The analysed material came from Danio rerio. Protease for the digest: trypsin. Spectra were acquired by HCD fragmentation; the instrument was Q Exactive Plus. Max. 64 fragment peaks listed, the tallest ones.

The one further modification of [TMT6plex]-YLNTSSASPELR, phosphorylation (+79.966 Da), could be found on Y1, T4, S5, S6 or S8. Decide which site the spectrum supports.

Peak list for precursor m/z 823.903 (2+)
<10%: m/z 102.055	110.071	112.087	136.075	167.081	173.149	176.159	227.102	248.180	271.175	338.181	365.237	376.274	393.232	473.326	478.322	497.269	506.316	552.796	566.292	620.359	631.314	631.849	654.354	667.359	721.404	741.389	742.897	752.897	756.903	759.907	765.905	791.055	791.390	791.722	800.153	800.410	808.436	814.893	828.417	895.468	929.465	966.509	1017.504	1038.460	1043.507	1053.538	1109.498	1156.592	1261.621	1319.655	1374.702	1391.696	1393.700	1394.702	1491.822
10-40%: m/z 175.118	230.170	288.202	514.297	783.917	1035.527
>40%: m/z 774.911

Putting the modification on S8 matches b6 at 895.468 and b7 at 966.509; putting it on S6 does not. The fragment evidence, b5 at 808.436, b6 at 895.468 and b7 at 966.509, agrees with S8 but not with S5. When tested against b4 at 721.404, b5 at 808.436 and b6 at 895.468, the placement at S8 holds and the placement at T4 does not. The site is S8, and the peptide is written [TMT6plex]-YLNTSSAS[Phospho]PELR.

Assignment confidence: firm
Fragment annotation: 175.118 -> y1 | 288.202 -> y2 | 514.297 -> y4 | 393.232 -> b1 | 506.316 -> b2 | 620.359 -> b3 | 721.404 -> b4 | 808.436 -> b5 | 895.468 -> b6 | 966.509 -> b7 | 271.175 -> y2-17 | 497.269 -> y4-17 | 654.354 -> y6-98 | 741.389 -> y7-98 | 828.417 -> y8-98 | 929.465 -> y9-98 | 1043.507 -> y10-98 | 1156.592 -> y11-98 | 1035.527 -> b8-98 | 1261.621 -> b10-98 | 1374.702 -> b11-98 | 365.237 -> a1 | 478.322 -> a2 | 774.911 -> precursor-98(2+) | 814.893 -> precursor-18(2+) | 227.102 -> internal PE | 102.055 -> imm(E) | 112.087 -> imm(R-17) | 136.075 -> imm(Y) | 230.170 -> whole tag